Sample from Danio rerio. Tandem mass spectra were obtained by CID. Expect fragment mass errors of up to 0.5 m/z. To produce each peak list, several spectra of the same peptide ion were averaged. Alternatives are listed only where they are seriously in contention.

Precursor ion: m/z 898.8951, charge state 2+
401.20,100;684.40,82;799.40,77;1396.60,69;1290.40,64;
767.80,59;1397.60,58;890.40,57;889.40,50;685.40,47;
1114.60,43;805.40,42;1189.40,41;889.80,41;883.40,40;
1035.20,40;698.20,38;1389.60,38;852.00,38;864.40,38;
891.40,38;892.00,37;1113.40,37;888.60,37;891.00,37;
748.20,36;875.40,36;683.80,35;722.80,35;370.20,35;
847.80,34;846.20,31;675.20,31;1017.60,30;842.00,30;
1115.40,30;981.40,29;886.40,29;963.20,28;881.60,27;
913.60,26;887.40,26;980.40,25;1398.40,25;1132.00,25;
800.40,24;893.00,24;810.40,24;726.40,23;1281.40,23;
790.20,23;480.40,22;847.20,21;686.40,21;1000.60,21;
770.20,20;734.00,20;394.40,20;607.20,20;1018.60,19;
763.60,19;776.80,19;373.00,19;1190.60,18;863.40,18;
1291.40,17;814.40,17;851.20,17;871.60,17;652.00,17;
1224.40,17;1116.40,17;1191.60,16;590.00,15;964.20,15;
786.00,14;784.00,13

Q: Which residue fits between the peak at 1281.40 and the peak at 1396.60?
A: That is a gap of 115.20, so it matches aspartate (D) (residue mass 115.03).

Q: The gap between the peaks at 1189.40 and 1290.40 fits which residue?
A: Between the peaks lies a gap of 101.00, matching threonine (T), for which the residue mass is 101.05.

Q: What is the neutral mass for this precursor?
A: Neutral mass: 1795.776 Da; formula: (m/z − 1.00728) × 2.

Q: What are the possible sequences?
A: IMYVTGDMSDPADPER
Confidence in the match: very strong, 99%

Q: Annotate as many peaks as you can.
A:
y3 +PER 401.20
y6 +PAD 684.40
y7 +D 799.40
y8 +S 886.40
y9 +M 1017.60
y11 +GD 1189.40
y12 +T 1290.40
y13 +V 1389.60
y14 2+ +Y 776.80
b10 1113.40
b12 +PA 1281.40
b13 +D 1396.60
b9-H2O 980.40
p-H2O 2+ 889.80
y6 isotope 685.40
y7 isotope 800.40
y9 isotope 1018.60
y11 isotope 1190.60
y12 isotope 1291.40
b13 isotope 1397.60

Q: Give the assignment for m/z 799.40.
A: The ion observed at m/z 799.40 is y7. It represents the last 7 residues (DPADPER), charge 1+.

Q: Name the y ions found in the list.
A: y3, y6, y7, y8, y9, y11, y12, y13 and y14.